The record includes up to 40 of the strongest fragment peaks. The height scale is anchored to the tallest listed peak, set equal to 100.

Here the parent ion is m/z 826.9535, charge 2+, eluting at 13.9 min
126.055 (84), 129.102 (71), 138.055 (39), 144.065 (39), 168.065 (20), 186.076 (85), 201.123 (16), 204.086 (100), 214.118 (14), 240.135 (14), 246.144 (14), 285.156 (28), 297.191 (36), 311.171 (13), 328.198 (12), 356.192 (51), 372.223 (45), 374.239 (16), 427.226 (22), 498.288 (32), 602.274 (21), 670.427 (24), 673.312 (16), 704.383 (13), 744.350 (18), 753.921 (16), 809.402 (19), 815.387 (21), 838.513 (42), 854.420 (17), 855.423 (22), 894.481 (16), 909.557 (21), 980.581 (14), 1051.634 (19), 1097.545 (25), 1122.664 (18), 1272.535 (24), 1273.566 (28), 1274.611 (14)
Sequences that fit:
  ADSEKAAAAPAPAKKVQ, 0.99
Modified residues: none | Formula: C71H121N21O24 | Monoisotopic mass: 1651.8893 Da | Error: +1.9 ppm | Bond coverage: 9 of 16 | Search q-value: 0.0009 | Taxon: Diaphorina citri | Observed mass: 1651.892 Da | Order taken from the database: A1-K5, P10-A11, P12-K14
Annotation: AAA internal (214.12), AAP internal (240.14), y2 (246.14), AAAA internal (285.16), PAK internal (297.19), AAAP internal (311.17), y3 (374.24), b6 (602.27), y6 (670.43), b7 (673.31), b15 2+ (704.38), b8 (744.35), b16 2+ (753.92), b9 (815.39), y8 (838.51), y9 (909.56), y10 (980.58), y11 (1051.63), y12 (1122.66)

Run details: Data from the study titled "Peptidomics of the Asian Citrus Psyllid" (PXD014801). This one is from Diaphorina citri. No enzymatic digestion preceded the measurement of these peptides. Mass spectrometer: Orbitrap Fusion Lumos.